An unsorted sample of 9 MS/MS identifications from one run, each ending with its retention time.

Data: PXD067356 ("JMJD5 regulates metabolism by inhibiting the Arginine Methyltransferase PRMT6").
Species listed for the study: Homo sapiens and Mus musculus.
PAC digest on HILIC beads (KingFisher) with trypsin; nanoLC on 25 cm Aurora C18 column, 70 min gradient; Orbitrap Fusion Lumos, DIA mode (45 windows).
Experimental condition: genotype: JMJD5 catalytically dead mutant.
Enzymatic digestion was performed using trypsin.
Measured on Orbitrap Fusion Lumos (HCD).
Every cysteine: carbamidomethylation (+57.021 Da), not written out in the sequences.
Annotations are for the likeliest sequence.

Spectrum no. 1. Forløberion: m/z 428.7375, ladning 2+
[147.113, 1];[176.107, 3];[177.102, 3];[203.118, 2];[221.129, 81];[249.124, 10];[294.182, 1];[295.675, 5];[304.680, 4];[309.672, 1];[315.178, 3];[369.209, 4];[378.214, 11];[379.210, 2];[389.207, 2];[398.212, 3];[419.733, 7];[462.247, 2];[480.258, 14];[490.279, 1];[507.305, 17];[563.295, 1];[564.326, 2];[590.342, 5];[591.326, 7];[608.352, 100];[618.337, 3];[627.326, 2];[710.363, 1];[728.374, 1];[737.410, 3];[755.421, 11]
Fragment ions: y1 +K at 147.113; y2 +F at 294.182; y4 +GR at 507.305; y5 +T at 608.352; y5^2 at 304.680; y6 +F at 755.421; y6^2 at 378.214; b2 +TF at 249.124; b5 +TGR at 563.295; b6 +F at 710.363; y4-NH3 at 490.279; y5-H2O at 590.342; y5-NH3 at 591.326; y5-H2O^2 at 295.675; y6-H2O at 737.410; y6-H2O^2 at 369.209; a2 at 221.129; parent-H2O^2 at 419.733; internal TGR at 315.178; internal FTGR at 462.247
Potential peptides: {"TFTGRFK": "99%"}
tR = 20.5 min

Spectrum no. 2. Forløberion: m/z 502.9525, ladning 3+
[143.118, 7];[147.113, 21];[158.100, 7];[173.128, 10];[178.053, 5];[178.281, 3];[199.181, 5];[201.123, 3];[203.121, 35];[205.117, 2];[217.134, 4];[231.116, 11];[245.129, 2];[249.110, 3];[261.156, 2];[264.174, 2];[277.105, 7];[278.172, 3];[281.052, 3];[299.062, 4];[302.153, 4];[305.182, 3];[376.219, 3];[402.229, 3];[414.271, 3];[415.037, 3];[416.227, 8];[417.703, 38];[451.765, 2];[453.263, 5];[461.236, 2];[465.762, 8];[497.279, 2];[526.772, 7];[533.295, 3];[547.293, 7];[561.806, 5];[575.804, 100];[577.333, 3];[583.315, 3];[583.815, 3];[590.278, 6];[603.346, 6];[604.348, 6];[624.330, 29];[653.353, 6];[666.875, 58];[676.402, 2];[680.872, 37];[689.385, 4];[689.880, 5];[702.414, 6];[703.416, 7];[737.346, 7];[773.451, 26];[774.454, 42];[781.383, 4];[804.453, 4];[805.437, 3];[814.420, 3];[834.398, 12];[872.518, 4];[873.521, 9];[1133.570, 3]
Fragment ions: y1 +K at 147.113; y4 +GPI at 414.271; y5 +Y at 577.333; y6 +V at 676.402; b4^2 at 278.172; b6^2 +FE at 416.227; b7^2 +V at 465.762; b8^2 +Y at 547.293; b9^2 +G at 575.804; b10^2 +P at 624.330; b11^2 +I at 680.872; b6-NH3 at 814.420; b9-NH3 at 1133.570; parent-NH3^3 at 497.279
Potential peptides: {"LRREFEVYGPIK": "99%"}
Looks chimeric with: MVAVNLATGK (2+, m/z 502.28): b2 at 231.116; b3 at 302.153; y3 at 305.182; y4 at 376.219; y6 at 603.346; y7 at 702.414; y8 at 773.451; y9 at 872.518
tR = 30.2 min

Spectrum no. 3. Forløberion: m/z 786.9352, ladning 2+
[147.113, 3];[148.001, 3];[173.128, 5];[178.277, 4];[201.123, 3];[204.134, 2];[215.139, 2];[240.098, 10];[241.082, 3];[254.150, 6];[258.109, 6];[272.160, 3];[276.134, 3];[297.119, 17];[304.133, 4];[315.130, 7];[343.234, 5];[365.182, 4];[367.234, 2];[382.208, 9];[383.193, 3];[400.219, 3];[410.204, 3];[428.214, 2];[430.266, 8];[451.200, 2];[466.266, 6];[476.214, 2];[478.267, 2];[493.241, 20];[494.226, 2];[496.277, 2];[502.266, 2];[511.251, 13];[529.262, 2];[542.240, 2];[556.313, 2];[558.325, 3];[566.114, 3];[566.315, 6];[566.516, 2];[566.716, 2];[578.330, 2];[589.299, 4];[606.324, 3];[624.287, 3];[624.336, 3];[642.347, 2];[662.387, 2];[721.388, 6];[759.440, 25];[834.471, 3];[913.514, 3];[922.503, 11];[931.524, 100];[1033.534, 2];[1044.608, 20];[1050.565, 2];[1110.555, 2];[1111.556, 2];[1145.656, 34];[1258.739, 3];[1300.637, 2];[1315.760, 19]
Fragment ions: y1 +K at 147.113; y3 +PV at 343.234; y4 +S at 430.266; y5 +Q at 558.325; y6 +Y at 721.388; y7 +L at 834.471; y8 +P at 931.524; y8^2 at 466.266; y9 +L at 1044.608; y10 +T at 1145.656; y11 +L at 1258.739; y12 +G at 1315.760; b2 +EQ at 258.109; b3 +G at 315.130; b4 +L at 428.214; b5 +T at 529.262; b6 +L at 642.347; y8-H2O at 913.514; b2-H2O at 240.098; b2-NH3 at 241.082; b3-H2O at 297.119; b4-H2O at 410.204; b5-H2O at 511.251; b6-H2O at 624.336; a4 at 400.219; internal LT at 215.139; internal GLT-H2O at 254.150; internal GLT at 272.160; internal YQSP at 476.214; internal PLYQ at 502.266; internal PLYQS at 589.299
Potential peptides: {"EQGLTLPLYQSPVK": "99%"}
tR = 42.3 min

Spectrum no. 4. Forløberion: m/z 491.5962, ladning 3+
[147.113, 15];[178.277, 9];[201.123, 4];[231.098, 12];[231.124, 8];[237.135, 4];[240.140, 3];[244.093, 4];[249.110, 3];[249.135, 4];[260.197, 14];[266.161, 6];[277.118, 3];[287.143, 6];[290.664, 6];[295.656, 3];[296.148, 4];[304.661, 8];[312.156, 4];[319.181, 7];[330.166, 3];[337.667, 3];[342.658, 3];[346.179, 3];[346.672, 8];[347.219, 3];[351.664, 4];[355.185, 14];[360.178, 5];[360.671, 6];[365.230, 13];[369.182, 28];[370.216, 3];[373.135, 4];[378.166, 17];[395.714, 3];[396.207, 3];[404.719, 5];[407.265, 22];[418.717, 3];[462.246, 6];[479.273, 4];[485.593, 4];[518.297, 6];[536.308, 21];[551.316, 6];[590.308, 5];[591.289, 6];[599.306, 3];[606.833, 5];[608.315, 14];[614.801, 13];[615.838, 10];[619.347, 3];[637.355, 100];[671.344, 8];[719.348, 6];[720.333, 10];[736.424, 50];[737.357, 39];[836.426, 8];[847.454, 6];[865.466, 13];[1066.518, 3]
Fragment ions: y1 +K at 147.113; y2 +L at 260.197; y3 +F at 407.265; y4 +E at 536.308; y5 +T at 637.355; y5^2 at 319.181; y6 +V at 736.424; y7 +E at 865.466; b2 +KH at 266.161; b3 +V at 365.230; b4 +N at 479.273; b4^2 at 240.140; b5 +E at 608.315; b5^2 at 304.661; b6 +E at 737.357; b6^2 at 369.182; b7 +V at 836.426; b7^2 at 418.717; b9 +TE at 1066.518; y4-H2O at 518.297; y5-H2O at 619.347; y7-H2O at 847.454; b2-NH3 at 249.135; b3-H2O at 347.219; b4-NH3 at 462.246; b5-H2O at 590.308; b5-NH3 at 591.289; b5-H2O^2 at 295.656; b5-NH3^2 at 296.148; b6-H2O at 719.348; b6-NH3 at 720.333; b6-H2O^2 at 360.178; b6-NH3^2 at 360.671; parent-H2O^3 at 485.593; internal VT at 201.123; internal TE at 231.098; internal HV at 237.135; internal NE at 244.093; internal EF at 277.118; internal EVT-H2O at 312.156; internal EVT at 330.166; internal NEE at 373.135; internal TEF at 378.166
Potential peptides: {"KHVNEEVTEFLK": "99%"}
tR = 29.9 min

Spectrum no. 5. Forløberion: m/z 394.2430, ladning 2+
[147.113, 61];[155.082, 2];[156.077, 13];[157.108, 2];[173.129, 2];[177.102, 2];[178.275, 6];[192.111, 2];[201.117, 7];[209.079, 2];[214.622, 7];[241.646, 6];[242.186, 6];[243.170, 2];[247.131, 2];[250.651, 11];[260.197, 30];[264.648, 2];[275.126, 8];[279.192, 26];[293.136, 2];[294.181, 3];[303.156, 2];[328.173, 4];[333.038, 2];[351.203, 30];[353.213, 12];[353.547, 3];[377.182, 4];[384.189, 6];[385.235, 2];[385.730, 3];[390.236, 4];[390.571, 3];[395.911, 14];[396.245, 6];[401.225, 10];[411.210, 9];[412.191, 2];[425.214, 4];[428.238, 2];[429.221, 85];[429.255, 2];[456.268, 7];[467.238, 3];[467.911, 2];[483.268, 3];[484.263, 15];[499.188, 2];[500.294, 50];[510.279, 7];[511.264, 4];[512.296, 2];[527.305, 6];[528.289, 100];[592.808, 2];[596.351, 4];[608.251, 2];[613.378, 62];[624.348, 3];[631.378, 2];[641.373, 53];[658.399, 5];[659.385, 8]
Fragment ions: y1 +K at 147.113; y2 +L at 260.197; y6 at 631.378; b3 +RGN at 328.173; b4 +T at 429.221; b5 +V at 528.289; b5^2 at 264.648; b6 +L at 641.373; y2-H2O at 242.186; y2-NH3 at 243.170; b4-H2O at 411.210; b4-NH3 at 412.191; b5-H2O at 510.279; b5-NH3 at 511.264; b6-NH3 at 624.348; a4 at 401.225; a5 at 500.294; a6 at 613.378; parent-H2O^2 at 385.235; parent-NH3^2 at 385.730
Potential peptides: {"RGNTVLK": "98%"}
tR = 8.6 min

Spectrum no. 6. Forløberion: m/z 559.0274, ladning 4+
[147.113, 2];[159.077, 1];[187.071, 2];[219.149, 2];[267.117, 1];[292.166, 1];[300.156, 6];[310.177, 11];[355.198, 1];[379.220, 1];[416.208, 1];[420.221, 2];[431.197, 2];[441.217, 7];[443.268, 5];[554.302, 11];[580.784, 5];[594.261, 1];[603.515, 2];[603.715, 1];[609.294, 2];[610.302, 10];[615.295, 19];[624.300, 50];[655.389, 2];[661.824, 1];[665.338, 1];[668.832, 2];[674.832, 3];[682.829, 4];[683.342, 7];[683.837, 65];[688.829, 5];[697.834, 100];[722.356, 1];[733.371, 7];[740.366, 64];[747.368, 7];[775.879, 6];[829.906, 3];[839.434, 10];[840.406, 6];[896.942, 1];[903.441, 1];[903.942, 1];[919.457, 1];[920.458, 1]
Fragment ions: y1 +K at 147.113; y2 +Y at 310.177; y3 +M at 441.217; y4 +L at 554.302; y5 +E at 683.342; y6 +G at 740.366; y7 +V at 839.434; y7^2 at 420.221; b10^2 at 580.784; b11^2 +S at 624.300; b12^2 +F at 697.834; b13^2 +V at 747.368; b14^2 +G at 775.879; b15^2 +E at 840.406; b16^2 +L at 896.942; y2-H2O at 292.166; y5-H2O at 665.338; y6-H2O at 722.356; b11-H2O^2 at 615.295; b12-H2O^2 at 688.829; internal TG at 159.077; internal GE at 187.071; internal GEL at 300.156; internal RMQ at 416.208; internal GELM at 431.197
Potential peptides: {"TRMQNQRSTGSFVGELMYK": "99%"}
tR = 32.5 min

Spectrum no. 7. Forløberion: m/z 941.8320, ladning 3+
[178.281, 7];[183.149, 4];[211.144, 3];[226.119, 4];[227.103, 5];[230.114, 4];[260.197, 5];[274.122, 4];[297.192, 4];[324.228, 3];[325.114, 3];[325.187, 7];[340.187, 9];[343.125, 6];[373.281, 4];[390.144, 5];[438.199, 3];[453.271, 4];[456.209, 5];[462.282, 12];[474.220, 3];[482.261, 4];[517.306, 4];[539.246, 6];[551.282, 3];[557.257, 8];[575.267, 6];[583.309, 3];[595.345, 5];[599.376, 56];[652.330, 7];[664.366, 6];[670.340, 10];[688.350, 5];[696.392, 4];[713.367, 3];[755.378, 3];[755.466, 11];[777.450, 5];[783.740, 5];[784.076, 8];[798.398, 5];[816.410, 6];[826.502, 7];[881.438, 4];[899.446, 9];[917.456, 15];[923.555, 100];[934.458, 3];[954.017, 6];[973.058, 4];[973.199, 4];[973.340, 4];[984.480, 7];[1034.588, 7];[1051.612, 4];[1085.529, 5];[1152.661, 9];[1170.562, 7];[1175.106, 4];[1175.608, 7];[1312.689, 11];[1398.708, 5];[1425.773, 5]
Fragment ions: y2 +LK at 260.197; y3 +I at 373.281; y5 +PE at 599.376; y7 +GV at 755.466; y8 +A at 826.502; y9 +P at 923.555; y9^2 at 462.282; y10 +Q at 1051.612; y11 +T at 1152.661; y12 +C at 1312.689; y13 +L at 1425.773; y18^2 at 954.017; b5 at 474.220; b6 +T at 575.267; b7 +L at 688.350; b8 +Q at 816.410; b9 +T at 917.456; b14 at 1398.708; y9-H2O^2 at 453.271; y10-NH3 at 1034.588; y10-H2O^2 at 517.306; b4-H2O at 343.125; b5-H2O at 456.209; b6-H2O at 557.257; b7-H2O at 670.340; b8-H2O at 798.398; b9-H2O at 899.446; b12-H2O at 1170.562; internal PI-CO at 183.149; internal PI at 211.144; internal QP at 226.119; internal PE at 227.103; internal QT at 230.114; internal LC at 274.122; internal PIL at 324.228; internal PAGV at 325.187; internal PEI at 340.187; internal CTQ at 390.144; internal PSSPI at 482.261; internal PAGVPE at 551.282; internal PSSPIL at 595.345; internal PILCTQ at 713.367
Potential peptides: {"DGSTLTLQTPSSPILCTQPAGVPEILK": "99%"}
tR = 51.3 min

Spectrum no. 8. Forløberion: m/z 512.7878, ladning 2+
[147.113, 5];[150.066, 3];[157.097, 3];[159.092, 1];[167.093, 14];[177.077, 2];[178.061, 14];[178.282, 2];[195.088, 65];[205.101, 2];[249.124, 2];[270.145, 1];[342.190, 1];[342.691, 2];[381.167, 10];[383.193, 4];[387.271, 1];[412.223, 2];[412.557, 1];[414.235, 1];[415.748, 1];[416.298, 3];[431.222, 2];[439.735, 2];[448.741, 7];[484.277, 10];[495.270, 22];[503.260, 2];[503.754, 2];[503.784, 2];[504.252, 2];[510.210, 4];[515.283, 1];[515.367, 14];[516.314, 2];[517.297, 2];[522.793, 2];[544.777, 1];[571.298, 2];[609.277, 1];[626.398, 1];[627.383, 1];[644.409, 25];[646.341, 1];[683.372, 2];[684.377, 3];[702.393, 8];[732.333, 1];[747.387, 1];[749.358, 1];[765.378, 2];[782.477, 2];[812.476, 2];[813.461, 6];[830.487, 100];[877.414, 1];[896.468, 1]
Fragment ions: y1 +K at 147.113; y3 +RI at 416.298; y4 +V at 515.367; y5 +E at 644.409; y6 +W at 830.487; y6^2 at 415.748; y7^2 +H at 484.277; b2 +GH at 195.088; b3 +W at 381.167; b4 +E at 510.210; b5 +V at 609.277; b6 +R at 765.378; b6^2 at 383.193; b7^2 +I at 439.735; y5-H2O at 626.398; y5-NH3 at 627.383; y6-H2O at 812.476; y6-NH3 at 813.461; b2-H2O at 177.077; b7-NH3^2 at 431.222; a2 at 167.093; parent-H2O^2 at 503.784; internal WEVR at 571.298; imm W at 159.092
Potential peptides: {"GHWEVRIK": "99%"}
tR = 24.4 min

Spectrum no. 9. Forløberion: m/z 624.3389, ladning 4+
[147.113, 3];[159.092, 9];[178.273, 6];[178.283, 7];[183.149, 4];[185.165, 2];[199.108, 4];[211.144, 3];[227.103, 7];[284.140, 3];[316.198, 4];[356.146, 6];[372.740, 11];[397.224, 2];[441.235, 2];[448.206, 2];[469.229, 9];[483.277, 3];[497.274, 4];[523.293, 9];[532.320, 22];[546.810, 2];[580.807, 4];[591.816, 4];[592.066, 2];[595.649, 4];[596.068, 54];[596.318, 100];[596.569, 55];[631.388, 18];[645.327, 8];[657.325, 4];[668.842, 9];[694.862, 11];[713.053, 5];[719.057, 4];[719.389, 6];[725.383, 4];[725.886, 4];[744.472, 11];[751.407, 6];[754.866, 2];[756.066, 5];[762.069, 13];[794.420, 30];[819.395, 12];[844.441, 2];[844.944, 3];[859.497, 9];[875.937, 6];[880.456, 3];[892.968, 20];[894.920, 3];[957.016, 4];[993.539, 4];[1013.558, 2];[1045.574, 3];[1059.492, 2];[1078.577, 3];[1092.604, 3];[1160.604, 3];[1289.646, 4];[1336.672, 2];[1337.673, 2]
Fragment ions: y1 +K at 147.113; y4 +TRQ at 532.320; y5 +V at 631.388; y5^2 at 316.198; y6 +L at 744.472; y6^2 at 372.740; y7 +D at 859.497; y8 +W at 1045.574; y8^2 at 523.293; y9 +D at 1160.604; y9^2 at 580.807; y10 +E at 1289.646; y10^2 at 645.327; y11^2 +V at 694.862; y12^2 +L at 751.407; y13^2 +W at 844.441; y14^2 +P at 892.968; y14^3 at 595.649; y15^2 +K at 957.016; y16^2 +L at 1013.558; y17^3 +E at 719.057; y18^3 +E at 762.069; y19^3 +P at 794.420; y19^4 at 596.068; b2 +IP at 211.144; b4 +EE at 469.229; b8 at 993.539; b8^2 at 497.274; b12^2 at 725.383; b14^2 +WD at 875.937; a2 at 183.149; a4 at 441.235; internal PE-CO at 199.108; internal PE at 227.103; internal PW at 284.140; internal PEE at 356.146; internal PWL at 397.224; imm W at 159.092; y19^4 iso1 at 596.318; y19^4 iso2 at 596.569; y17^3 iso1 at 719.389; b12^2 iso1 at 725.886; y13^2 iso1 at 844.944
Potential peptides: {"IPEELKPWLVEDWDLVTRQK": "99%"}
tR = 50.5 min